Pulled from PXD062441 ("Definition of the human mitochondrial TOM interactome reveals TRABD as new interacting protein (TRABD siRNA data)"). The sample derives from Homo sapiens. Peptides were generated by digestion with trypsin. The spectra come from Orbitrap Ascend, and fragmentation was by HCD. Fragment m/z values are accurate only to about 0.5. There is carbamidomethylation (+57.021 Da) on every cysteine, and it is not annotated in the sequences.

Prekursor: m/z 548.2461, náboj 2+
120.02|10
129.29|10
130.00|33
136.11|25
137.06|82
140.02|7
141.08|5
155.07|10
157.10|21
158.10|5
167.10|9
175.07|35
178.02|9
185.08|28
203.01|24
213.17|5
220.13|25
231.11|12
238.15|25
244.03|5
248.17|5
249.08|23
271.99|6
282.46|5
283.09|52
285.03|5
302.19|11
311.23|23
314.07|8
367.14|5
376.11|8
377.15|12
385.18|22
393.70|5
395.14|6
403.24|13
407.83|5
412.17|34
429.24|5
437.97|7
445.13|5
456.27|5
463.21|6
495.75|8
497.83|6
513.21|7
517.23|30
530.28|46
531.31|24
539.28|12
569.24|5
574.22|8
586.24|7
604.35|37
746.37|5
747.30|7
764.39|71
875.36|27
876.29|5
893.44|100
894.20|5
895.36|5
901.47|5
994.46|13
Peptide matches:
* TTECSNTFK[Label:13C(6)15N(2)]	0.99
Modified residues: a heavy SILAC label on K9 | Calculated mass: 1094.4794 Da | Backbone bonds with an ion: 8 of 8 | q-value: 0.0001 | Protein match: WD40 repeat-containing protein SMU1 (SMU1, Q2TAY7) | Location: 380-388 | Order taken from the database: none
Peak identities: 893.44 y7, 137.06 y1-18, 764.39 y6, 604.35 y5, 175.07 a2, 517.23 y4, 185.08 b2-18, 875.36 y7-18, 203.01 b2, 385.18 y3-18, 994.46 y8, 403.24 y3, 539.28 parent-18(2+), 302.19 y2, 120.02 immonium F, 155.07 y1, 314.07 b3-18, 747.30 y6-17, 586.24 y5-18, 497.83 y8(2+), 746.37 y6-18